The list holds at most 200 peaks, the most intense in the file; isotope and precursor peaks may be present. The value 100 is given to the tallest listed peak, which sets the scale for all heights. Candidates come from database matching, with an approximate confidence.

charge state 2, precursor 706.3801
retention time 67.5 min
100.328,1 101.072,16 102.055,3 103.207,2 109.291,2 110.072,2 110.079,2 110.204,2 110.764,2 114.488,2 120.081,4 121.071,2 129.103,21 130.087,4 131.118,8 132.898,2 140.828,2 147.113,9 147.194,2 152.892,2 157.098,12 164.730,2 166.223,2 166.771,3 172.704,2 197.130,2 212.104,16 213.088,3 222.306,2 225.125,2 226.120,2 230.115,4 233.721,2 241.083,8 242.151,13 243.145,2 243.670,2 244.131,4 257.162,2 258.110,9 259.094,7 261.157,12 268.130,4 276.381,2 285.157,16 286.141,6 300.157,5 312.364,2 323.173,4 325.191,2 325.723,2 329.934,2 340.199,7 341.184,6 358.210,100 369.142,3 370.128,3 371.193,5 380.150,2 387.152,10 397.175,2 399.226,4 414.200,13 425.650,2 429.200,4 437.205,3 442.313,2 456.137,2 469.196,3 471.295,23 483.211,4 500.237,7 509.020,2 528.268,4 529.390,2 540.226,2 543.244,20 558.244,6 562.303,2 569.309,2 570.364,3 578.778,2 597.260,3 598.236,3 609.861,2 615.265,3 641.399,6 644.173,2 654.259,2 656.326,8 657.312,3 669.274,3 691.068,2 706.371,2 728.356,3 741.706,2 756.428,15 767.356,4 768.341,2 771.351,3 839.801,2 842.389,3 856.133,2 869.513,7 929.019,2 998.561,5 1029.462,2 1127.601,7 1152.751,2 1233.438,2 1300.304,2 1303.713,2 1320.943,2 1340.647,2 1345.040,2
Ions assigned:
147.113  y1
261.157  y2
358.210  y3
471.295  y4
570.364  y5
641.399  y6
756.428  y7
869.513  y8
998.561  y9
1127.601  y10
157.098  b1
285.157  b2
414.200  b3
543.244  b4
656.326  b5
771.351  b6
842.389  b7
130.087  y1-NH3
243.145  y2-H2O
244.131  y2-NH3
340.199  y3-H2O
341.184  y3-NH3
268.130  b2-NH3
397.175  b3-NH3
129.103  a1
257.162  a2
212.104  int PN
230.115  int QE-CO
241.083  int EE-H2O
258.110  int QE
259.094  int EE
286.141  int DAV
300.157  int IDA
325.191  int LPN
369.142  int QEE-H2O
387.152  int QEE
399.226  int IDAV
429.200  int EIDA
500.237  int QEEI
101.072  immonium Q
102.055  immonium E
Candidate: (+43.01)-LQEEIDAVLPNK
How sure: confident, 99%
Elemental formula: C61H102N16O22
Calculated monoisotopic mass: 1410.7355 Da
Explained intensity: 69%
Measured neutral mass: 1410.746 Da
Residues the ladder does not order: none

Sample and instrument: Sample from Homo sapiens. Recorded for this sample: clinical group: histologically normal; time: adult; material: liver; extract: basic reversed-phase peptide fractionation; method: basic reversed-phase fractionation, LTQ Orbitrap Velos; fraction: 01. Proteolysis: trypsin. Acquired with HCD fragmentation.